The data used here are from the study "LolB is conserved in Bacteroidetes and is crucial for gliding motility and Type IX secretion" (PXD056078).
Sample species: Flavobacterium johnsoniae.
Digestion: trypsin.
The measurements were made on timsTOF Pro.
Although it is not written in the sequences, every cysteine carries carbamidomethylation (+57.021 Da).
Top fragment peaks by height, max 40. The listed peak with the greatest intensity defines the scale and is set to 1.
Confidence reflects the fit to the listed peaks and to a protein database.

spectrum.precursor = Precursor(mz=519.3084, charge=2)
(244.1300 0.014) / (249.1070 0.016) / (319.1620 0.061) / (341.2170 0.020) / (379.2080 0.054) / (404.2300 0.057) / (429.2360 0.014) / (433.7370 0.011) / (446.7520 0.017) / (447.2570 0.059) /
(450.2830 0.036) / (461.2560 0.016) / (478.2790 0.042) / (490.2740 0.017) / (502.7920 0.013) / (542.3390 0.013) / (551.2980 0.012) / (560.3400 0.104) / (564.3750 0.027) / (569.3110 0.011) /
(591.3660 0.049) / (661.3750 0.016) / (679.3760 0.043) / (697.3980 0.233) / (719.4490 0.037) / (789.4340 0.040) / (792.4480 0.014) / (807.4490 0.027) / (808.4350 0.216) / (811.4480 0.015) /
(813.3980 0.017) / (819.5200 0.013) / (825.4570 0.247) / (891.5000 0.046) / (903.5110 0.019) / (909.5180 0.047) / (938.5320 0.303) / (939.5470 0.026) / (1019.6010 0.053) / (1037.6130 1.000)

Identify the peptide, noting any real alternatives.
VLQHLKGDK, firm, 99%

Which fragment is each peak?
319.1620 -> y3+; 447.2570 -> y4+; 560.3400 -> y5+; 697.3980 -> y6+; 825.4570 -> y7+; 938.5320 -> y8+; 341.2170 -> b3+; 478.2790 -> b4+; 591.3660 -> b5+; 719.4490 -> b6+; 891.5000 -> b8+; 244.1300 -> y2-H2O+; 542.3390 -> y5-H2O+; 679.3760 -> y6-H2O+; 807.4490 -> y7-H2O+; 808.4350 -> y7-NH3+; 404.2300 -> y7-H2O++; 461.2560 -> b4-NH3+; 450.2830 -> a4+; 1037.6130 -> prec+; 379.2080 -> int. LQH

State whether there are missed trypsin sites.
The missed-cleavage count is 1, with no cut after K6.